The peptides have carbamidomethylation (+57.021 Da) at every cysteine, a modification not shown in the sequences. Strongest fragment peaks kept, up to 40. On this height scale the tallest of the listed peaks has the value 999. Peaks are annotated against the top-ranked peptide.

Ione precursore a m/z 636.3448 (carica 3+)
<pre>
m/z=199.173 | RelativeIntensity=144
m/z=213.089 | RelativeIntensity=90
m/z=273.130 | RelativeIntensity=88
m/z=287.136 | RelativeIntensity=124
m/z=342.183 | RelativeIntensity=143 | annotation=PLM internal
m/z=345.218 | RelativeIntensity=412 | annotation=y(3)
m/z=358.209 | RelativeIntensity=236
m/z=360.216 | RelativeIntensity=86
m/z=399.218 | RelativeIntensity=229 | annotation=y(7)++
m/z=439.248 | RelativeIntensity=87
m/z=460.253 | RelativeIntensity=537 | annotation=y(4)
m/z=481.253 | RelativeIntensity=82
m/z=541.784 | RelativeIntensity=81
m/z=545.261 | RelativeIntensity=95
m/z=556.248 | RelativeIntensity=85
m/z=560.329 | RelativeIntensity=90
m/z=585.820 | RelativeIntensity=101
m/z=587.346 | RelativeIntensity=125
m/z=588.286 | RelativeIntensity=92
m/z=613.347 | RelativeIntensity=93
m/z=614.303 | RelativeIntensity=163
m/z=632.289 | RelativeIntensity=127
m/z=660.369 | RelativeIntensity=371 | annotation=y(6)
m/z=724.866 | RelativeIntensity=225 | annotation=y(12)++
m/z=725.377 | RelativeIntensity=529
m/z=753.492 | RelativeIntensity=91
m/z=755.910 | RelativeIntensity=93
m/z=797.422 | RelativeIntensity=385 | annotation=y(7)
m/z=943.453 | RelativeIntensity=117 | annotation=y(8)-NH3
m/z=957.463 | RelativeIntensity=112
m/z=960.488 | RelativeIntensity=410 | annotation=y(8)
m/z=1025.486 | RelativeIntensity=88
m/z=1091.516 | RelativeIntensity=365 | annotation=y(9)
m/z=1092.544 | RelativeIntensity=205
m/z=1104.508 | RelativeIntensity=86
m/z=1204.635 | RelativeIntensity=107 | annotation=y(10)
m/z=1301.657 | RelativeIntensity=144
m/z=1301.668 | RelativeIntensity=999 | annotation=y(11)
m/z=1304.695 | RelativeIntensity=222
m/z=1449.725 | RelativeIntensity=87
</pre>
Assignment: FVLVFPLMYHSLN(+0.98)GIR (confidence 99%)
Elemental formula: C92H139N21O21S | Error: -2.6 ppm | Share of listed intensity explained: 54% | Backbone bonds with an ion: 9 of 15 | Source protein: Succinate dehydrogenase cytochrome b560 subunit, mitochondrial (Sdhc, Q9CZB0) | Neutral mass: 1906.013 Da | Stretches of unproven order: F1-V4, S11-L12, G14-R16

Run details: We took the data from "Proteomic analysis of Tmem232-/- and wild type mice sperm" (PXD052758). This one is from Mus musculus. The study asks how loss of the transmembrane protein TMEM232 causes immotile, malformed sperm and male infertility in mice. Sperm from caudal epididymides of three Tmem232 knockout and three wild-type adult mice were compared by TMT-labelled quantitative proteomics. Sample details: material: sperm from caudal epididymis; time: 8 weeks old; multiplexed genotypes: Tmem232 knockout and wild type. Protein cleavage by trypsin. The instrument was timsTOF Pro. The software merged each recognised isotope cluster into one peak at charge 1.